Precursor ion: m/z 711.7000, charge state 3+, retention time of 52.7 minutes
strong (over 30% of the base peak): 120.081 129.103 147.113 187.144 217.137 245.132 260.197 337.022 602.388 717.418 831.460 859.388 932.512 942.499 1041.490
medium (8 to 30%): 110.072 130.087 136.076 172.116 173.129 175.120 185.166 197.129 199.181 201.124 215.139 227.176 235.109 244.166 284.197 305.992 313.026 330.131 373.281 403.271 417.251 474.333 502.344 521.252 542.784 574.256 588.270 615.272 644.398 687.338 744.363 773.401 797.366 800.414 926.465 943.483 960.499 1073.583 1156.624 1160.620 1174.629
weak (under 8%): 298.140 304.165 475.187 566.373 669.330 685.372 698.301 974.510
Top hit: (carb)-MIQDGKGDVTITNDGATILK - 85%
Formula: C89H153N25O33S; Calculated monoisotopic mass: 2132.0783 Da; Matched intensity: 29%; Cleavages seen: 8 of 19; Protein match: T-complex protein 1 subunit delta (CCT4, P50991); Residues: 60-79
Assignments: y1-H2O 129.103, y1-NH3 130.087, y1 147.113, y3++ 187.144, y2 260.197, y3 373.281, y4 474.333, y6 602.388, y7 717.418, y8 831.460, y9 932.512

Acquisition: Sampled organism(s): Homo sapiens. Protease used: trypsin. Peptides were fragmented with HCD.